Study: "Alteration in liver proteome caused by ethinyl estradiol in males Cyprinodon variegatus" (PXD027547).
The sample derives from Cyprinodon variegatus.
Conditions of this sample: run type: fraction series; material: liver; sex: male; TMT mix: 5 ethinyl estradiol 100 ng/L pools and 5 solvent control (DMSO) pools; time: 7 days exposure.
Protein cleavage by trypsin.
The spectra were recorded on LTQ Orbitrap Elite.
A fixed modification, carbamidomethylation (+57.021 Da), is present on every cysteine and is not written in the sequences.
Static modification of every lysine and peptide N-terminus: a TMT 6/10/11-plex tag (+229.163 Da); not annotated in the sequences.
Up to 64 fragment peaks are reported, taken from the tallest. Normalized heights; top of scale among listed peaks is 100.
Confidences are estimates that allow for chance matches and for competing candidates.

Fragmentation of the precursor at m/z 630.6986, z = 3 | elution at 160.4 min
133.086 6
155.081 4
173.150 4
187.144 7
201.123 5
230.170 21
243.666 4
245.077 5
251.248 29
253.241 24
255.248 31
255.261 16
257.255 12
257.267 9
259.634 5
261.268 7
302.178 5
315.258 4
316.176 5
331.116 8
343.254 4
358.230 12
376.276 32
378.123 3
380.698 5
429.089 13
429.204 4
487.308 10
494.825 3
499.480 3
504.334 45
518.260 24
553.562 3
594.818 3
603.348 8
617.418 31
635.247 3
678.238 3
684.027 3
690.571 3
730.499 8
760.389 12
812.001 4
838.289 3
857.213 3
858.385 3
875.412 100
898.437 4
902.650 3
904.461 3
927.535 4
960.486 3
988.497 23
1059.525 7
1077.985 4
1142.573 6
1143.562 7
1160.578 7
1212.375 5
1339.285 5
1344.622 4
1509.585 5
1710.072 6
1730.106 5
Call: QCLEDLATLIQK
Estimated probability: 0.99
PTMs: only the fixed ones
Precursor mass error: +2.2 ppm
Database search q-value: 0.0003
Observed mass: 1889.074 Da
Order not fixed by the main ion series: L3-E4
Assignments: 376.28 y1, 504.33 y2, 617.42 y3, 730.50 y4, 358.23 b1, 518.26 b2, 760.39 b4, 875.41 b5, 988.50 b6, 1059.53 b7, 1160.58 b8, 487.31 y2-NH3, 858.39 b5-NH3, 1142.57 b8-H2O, 1143.56 b8-NH3, 603.35 a3, 245.08 internal-ED, 230.17 cleaved tag